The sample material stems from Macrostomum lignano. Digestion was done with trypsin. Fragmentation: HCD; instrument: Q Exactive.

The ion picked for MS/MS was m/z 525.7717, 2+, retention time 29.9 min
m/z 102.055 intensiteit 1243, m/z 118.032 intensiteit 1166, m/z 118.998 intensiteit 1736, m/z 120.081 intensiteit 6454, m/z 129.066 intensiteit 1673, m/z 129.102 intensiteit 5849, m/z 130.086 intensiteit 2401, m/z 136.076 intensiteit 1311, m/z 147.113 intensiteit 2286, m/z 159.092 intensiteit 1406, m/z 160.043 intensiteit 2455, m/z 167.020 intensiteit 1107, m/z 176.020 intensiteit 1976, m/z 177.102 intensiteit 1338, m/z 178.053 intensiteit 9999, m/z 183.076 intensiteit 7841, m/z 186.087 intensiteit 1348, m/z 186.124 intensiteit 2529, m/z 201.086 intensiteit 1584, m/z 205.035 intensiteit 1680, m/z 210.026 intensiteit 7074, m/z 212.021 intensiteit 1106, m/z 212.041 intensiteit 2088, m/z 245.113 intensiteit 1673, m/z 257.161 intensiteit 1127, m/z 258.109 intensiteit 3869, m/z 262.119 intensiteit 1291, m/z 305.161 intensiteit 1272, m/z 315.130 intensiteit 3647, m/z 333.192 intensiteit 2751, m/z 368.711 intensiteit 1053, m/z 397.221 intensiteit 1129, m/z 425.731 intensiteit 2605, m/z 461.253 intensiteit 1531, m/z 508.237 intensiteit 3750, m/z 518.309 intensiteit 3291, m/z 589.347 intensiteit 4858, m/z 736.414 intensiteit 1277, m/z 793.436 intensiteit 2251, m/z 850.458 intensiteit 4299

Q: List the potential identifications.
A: (+42.01)-SAGGFAGKWK
How sure: 0.99

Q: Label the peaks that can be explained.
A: a1 (102.055) | F immonium (120.081) | int. AG (129.066) | y1-H2O (129.102) | y1-NH3 (130.086) | y1 (147.113) | W immonium (159.092) | b2-H2O (183.076) | int. AGG (186.087) | int. GK (186.124) | b2 (201.086) | int. AGK (257.161) | b3 (258.109) | int. GGF (262.119) | b4 (315.130) | y2 (333.192) | y6^2 (368.711) | y7^2 (397.221) | y8^2 (425.731) | y9^2 (461.253) | y4 (518.309) | y5 (589.347) | y6 (736.414) | y7 (793.436) | y8 (850.458)

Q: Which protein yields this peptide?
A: FABP domain-containing protein (A0A1I8IW94), residues 191 to 200; it is shared, with other genes numbering 1.